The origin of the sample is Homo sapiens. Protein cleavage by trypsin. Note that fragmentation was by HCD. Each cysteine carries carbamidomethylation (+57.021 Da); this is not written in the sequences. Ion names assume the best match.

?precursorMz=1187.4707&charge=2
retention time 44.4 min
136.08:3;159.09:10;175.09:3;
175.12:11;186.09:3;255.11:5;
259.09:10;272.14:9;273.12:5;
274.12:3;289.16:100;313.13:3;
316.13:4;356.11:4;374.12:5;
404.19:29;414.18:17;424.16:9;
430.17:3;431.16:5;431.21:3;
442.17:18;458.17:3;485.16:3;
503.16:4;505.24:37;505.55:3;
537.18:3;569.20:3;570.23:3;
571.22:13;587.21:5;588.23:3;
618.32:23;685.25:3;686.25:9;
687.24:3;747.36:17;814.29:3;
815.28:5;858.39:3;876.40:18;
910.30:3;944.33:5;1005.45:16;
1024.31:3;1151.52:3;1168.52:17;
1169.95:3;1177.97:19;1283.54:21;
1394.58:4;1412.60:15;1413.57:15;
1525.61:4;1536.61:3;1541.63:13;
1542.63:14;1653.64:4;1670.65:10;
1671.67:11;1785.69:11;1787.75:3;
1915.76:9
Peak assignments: immonium Y 136.08; immonium W 159.09; y1 175.12; b2 186.09; b3-H2O 255.11; int EE 259.09; y2-NH3 272.14; b3 273.12; int SW 274.12; y2 289.16; int WE 316.13; int EDE-H2O 356.11; int EDE 374.12; y3 404.19; int WED 431.16; b4-NH3 442.17; int EDEE 503.16; y4 505.24; int EEDY 537.18; b5-H2O 570.23; b5-NH3 571.22; y5 618.32; b6-H2O 685.25; b6-NH3 686.25; y6 747.36; b7-H2O 814.29; b7-NH3 815.28; y7-H2O 858.39; y7 876.40; b8-NH3 944.33; y8 1005.45; y9 1168.52; precursor-H2O++ 1177.97; y10 1283.54; y11-H2O 1394.58; y11 1412.60; y12 1541.63; y12 isotope 1542.63; y13-NH3 1653.64; y13 1670.65; y14 1785.69
Possible peptides: {"QGSWEDEEEDYEEELTDNR selected as M+1": "strong, 90%"}
Mods: none
Elemental formula: C97H137N25O45
Bonds covered: 16 of 18
Protein match: Voltage-dependent L-type calcium channel subunit beta-1 (CACNB1, Q02641)
Organism: Homo sapiens
Precursor neutral mass: 2372.927 Da (M+1 peak)
Order taken from the database: Q1-G2, W4-E5